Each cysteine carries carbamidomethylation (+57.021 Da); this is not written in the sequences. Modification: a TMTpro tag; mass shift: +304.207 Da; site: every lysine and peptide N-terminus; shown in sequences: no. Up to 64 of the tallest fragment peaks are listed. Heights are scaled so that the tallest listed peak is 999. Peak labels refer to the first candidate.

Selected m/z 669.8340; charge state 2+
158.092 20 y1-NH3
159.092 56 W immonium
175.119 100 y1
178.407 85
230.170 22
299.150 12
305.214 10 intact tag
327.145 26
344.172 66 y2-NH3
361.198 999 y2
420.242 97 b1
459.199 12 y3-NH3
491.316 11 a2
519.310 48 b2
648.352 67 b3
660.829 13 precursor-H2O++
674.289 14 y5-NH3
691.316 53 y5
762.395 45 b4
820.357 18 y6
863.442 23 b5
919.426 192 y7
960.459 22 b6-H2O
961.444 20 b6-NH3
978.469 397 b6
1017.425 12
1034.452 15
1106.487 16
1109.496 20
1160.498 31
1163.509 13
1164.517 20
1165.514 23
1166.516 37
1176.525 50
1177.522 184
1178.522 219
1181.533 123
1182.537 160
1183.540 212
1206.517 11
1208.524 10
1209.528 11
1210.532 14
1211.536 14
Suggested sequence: DVENTDWR [99%]
Modified residues: only the fixed ones
Chemical formula: C51[13C]7H88N14[15N]2O20
Calculated mass: 1337.6536 Da
Intensity explained: 63%
Bond coverage: 7 of 7
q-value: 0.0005
Protein match: Kunitz-type protease inhibitor 1 (SPINT1, O43278)
Species: Homo sapiens
Neutral mass: 1337.653 Da
Order taken from the database: none

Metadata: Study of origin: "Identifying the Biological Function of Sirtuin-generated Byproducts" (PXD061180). Sample species: Homo sapiens. Sample details: strain: HCT116; material: cell lysate; extract: soluble fraction after 48-58 °C heat gradient; multiplexed treatments: water control, O-acetyl-ADP-ribose, ADP-ribose, nicotinamide, NAD, AMP (1 mM each). Enzyme used for proteolysis: trypsin. Data were collected with HCD fragmentation on Orbitrap Fusion Lumos.